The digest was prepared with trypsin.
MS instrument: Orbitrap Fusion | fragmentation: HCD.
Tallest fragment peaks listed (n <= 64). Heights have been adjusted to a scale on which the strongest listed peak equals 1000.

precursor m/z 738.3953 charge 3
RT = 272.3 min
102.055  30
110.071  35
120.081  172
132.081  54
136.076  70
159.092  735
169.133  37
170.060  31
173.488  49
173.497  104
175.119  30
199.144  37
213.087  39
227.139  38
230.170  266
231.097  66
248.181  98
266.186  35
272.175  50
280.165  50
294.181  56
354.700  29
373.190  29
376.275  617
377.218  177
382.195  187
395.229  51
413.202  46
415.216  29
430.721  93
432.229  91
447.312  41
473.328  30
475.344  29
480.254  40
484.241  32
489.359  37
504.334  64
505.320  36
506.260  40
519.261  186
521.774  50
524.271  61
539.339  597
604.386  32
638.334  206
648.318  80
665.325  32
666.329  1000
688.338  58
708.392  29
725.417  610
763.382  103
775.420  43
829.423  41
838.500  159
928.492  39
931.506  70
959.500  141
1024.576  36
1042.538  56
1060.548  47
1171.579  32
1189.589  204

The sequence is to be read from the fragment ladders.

In neutral form, the 3+ precursor at m/z 738.3953 has a mass of 2212.164 Da.

y series read C-terminus first; origin at water plus a proton (19.018):
y1 376.275: +357.257 = K(+229.16)
y2 539.339: +163.064 = Y
y3 725.417: +186.078 = W
y4 838.500: +113.083 = L/I
y5 1024.576: +186.076 = W
Last y ion to MH+: 1188.60 = a stretch that the mass alone does not identify

From a start of one proton (1.007), the b ions read from the N-terminal end:
b2 432.229: +431.222 = a gap that may be A + M, or D + S, after taking off the terminal +229.16 (this step gives no order)
b3 519.261: +87.032 = S
b4 666.329: +147.068 = F
b5 763.382: +97.053 = P
b7 959.500: +196.118 = a gap that may be P + V (this step gives no order)
b8 1060.548: +101.048 = T
b9 1189.589: +129.041 = E

That gives [431.222]SFP[196.118]TEWLWYK[TMT6plex]; these steps do not settle the rest. I and L are not distinguished.

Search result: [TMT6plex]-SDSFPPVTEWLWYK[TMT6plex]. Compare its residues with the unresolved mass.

[TMT6plex]-SD accounts for the 431.222 gap (calc. 431.222).
PV accounts for the 196.118 gap (calc. 196.121).
The peptide's calculated mass is 2212.161 Da.

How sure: very strong
Explained peaks: 102.055 imm. E, 120.081 imm. F, 136.076 imm. Y, 159.092 imm. W, 213.087 int TE-H2O, 230.170 cleaved tag, 231.097 int TE, 294.181 int PPV, 354.700 y3-NH3²⁺, 376.275 y1, 395.229 int PPVT, 432.229 b2, 519.261 b3, 524.271 int PPVTE, 539.339 y2, 638.334 a4, 648.318 b4-H2O, 666.329 b4, 708.392 y3-NH3, 725.417 y3, 763.382 b5, 838.500 y4, 931.506 a7, 959.500 b7, 1024.576 y5, 1042.538 b8-H2O, 1060.548 b8, 1171.579 b9-H2O, 1189.589 b9